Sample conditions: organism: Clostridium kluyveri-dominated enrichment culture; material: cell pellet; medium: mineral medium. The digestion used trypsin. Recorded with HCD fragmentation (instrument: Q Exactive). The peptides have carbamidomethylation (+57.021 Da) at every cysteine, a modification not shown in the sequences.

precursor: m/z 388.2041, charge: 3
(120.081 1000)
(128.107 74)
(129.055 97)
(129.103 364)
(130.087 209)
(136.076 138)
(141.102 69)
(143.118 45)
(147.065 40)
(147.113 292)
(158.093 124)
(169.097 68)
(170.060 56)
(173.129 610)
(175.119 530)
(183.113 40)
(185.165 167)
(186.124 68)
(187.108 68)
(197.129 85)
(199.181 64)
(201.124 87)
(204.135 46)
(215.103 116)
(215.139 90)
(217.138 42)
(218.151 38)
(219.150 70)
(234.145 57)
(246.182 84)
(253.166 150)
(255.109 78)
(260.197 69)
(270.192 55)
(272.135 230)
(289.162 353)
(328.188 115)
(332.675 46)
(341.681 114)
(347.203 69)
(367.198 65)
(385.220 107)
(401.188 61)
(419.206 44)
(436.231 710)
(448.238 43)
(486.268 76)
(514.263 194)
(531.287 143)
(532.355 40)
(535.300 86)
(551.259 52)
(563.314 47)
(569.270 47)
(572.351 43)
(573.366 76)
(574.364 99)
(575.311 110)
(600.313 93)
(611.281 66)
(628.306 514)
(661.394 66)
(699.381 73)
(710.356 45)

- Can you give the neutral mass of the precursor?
  Using (m/z − 1.00728) × 3, the mass is 1161.590 Da.

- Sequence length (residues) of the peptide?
  9 residues in total.

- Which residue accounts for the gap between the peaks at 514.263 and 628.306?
  The gap comes to 114.043. The residue that fits is asparagine (N), residue mass 114.043.

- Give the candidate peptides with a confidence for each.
  IRDENVFNR
Match probability: 99%

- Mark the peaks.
  120.081 → immonium F
158.093 → y1-NH3+
175.119 → y1+
253.166 → b2-NH3+
270.192 → b2+
272.135 → y2-NH3+
289.162 → y2+
385.220 → b3+
419.206 → y3-NH3+
436.231 → y3+
486.268 → a4+
514.263 → b4+
535.300 → y4+
600.313 → a5+
611.281 → b5-NH3+
628.306 → b5+

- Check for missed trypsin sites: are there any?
  1, on the C-terminal side of R2.

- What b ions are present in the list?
  b2, b3, b4 and b5.

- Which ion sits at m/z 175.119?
  At m/z 175.119: y1+, corresponding to the last residue (R), charge 1+.

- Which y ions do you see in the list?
  y1, y2, y3 and y4.